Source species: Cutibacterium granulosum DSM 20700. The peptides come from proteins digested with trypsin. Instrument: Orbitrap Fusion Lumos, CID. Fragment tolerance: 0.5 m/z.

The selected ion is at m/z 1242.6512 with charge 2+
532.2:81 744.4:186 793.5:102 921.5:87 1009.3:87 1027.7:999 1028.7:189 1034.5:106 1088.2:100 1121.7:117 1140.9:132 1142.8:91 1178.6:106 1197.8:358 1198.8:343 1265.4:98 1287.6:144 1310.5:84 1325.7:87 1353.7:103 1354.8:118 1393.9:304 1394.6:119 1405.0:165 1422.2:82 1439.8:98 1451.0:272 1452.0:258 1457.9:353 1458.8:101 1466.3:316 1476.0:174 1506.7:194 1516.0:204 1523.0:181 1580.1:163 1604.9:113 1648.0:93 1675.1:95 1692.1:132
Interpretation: LGIDEVDYEGPVGLPSVLVEEVR
Certainty: 0.90
Modifications: none
Molecular formula: C111H178N26O38
Calculated mass: 2483.2795 Da
Precursor mass error: +3.3 ppm
Backbone bonds with an ion: 8 of 22
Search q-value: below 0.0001
Protein: PAC2 domain-containing protein (H641_01488, U1FEV0)
Position in protein: 147-169
Organism: Cutibacterium granulosum
Precursor neutral mass: 2483.288 Da
Annotated peaks: y4 (532.2); y6 (744.4); y9 (1027.7); y9 isotope (1028.7); b9 (1034.5); y10 (1140.9); y11 (1197.8); b12 (1287.6); y13 (1393.9); b14-H2O (1439.8); y14 (1451.0); y14 isotope (1452.0); b14 (1457.9); b14 isotope (1458.8); y15 (1580.1)